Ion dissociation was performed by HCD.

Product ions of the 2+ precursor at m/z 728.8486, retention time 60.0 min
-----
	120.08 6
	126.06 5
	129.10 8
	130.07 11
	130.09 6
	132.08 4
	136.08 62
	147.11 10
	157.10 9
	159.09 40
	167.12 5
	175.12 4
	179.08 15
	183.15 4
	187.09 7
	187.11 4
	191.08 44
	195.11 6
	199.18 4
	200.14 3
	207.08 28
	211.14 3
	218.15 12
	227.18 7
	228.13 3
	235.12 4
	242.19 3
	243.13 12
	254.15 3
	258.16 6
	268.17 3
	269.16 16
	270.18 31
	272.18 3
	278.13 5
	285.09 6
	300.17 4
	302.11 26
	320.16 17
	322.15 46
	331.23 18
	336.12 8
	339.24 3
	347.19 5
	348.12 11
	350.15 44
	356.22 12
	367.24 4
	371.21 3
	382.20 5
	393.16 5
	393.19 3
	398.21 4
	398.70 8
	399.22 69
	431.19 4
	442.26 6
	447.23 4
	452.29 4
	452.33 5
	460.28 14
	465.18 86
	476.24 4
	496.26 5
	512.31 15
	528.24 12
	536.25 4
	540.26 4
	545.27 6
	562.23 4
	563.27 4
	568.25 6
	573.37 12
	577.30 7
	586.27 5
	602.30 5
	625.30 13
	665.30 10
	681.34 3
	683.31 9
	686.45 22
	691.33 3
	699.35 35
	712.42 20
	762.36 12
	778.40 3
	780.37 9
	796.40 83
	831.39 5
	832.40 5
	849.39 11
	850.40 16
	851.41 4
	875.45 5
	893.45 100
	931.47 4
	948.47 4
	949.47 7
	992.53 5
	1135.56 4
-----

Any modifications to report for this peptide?
No modifications to list.

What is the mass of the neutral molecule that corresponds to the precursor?
With 1.00728 as the proton mass, (m/z − 1.00728) × 2 = 1455.683 Da.

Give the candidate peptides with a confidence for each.
YWDVPPPGFEHI - 0.99

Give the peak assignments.
imm F: 120.08
imm Y: 136.08
imm W: 159.09
PP-28 internal: 167.12
PP internal: 195.11
y2: 269.16
WD internal: 302.11
a2: 322.15
b2: 350.15
y3: 398.21
y7^2+: 398.70
PGFE internal: 431.19
y8^2+: 447.23
b3: 465.18
PPPGF internal: 496.26
PPGFE internal: 528.24
y4: 545.27
PGFEH internal: 568.25
y5: 602.30
PPPGFE internal: 625.30
PPGFEH internal: 665.30
y6-18: 681.34
y6: 699.35
y7-18: 778.40
y7: 796.40
y8-18: 875.45
y8: 893.45
y9: 992.53